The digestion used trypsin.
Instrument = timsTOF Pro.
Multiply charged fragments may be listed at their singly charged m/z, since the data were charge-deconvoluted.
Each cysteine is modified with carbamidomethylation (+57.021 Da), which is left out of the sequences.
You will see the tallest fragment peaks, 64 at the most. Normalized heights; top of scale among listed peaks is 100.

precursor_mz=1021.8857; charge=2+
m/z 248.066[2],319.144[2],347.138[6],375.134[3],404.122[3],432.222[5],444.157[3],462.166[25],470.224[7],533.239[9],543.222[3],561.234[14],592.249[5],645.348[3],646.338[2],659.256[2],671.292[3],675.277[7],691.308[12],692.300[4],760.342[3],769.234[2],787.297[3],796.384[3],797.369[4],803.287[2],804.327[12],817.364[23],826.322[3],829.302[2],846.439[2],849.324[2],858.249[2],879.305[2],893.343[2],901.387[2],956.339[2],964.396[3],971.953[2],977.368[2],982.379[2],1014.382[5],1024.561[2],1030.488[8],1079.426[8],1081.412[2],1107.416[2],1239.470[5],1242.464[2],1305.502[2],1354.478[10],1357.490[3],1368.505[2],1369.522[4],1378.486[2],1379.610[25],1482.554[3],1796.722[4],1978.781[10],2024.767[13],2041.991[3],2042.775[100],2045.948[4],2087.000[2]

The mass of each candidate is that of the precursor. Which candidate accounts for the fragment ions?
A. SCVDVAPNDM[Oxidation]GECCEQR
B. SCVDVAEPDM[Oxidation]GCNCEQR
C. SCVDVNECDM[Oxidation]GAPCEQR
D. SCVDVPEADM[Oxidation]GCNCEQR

The peptide is SCVDVNECDM[Oxidation]GAPCEQR (C). The number of matched b and y ions is 7 for A, 7 for B, 16 for C and 7 for D.

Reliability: 99%
Assignments:
m/z 248.066: b2
m/z 319.144: a3
m/z 347.138: b3
m/z 375.134: int(CVD)
m/z 404.122: int(NEC)
m/z 432.222: y3
m/z 444.157: b4-H2O
m/z 462.166: b4
m/z 533.239: a5
m/z 543.222: b5-H2O
m/z 561.234: b5
m/z 592.249: y4
m/z 671.292: y5-H2O
m/z 675.277: b6
m/z 760.342: y6
m/z 787.297: b7-NH3
m/z 804.327: b7
m/z 817.364: y7
m/z 964.396: y8
m/z 1079.426: y9
m/z 1239.470: y10
m/z 1354.478: b12
m/z 1368.505: y11
m/z 1482.554: y12
m/z 2042.775: p